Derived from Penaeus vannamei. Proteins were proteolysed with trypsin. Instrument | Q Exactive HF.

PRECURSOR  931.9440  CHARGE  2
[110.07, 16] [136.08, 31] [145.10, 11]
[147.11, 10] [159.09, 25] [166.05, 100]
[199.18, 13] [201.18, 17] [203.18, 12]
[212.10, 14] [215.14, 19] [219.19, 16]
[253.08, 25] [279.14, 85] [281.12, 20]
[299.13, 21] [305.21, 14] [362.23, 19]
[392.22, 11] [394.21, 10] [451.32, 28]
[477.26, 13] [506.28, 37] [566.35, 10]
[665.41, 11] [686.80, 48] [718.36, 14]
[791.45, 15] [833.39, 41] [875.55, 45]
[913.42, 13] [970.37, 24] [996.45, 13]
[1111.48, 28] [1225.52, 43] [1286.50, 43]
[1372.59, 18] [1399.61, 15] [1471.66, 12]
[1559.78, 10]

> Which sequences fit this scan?
1. [iTRAQ8plex]-GGSPDDYDNFVILM[Oxidation] [0.99]

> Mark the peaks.
166.05 is y1, 279.14 is y2, 392.22 is y3, 362.23 is b1, 506.28 is b3, 718.36 is b5, 833.39 is b6, 996.45 is b7, 1111.48 is b8, 1225.52 is b9, 1372.59 is b10, 1471.66 is b11, 215.14 is y2-CH4SO, 136.08 is immonium Y

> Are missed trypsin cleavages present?
Zero.

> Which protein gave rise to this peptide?
Chitinase (C7M84_014271, A0A423STZ3), residues 182 to 195 (other genes whose proteins hold it: 3).

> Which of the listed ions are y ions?
y1, y2 and y3.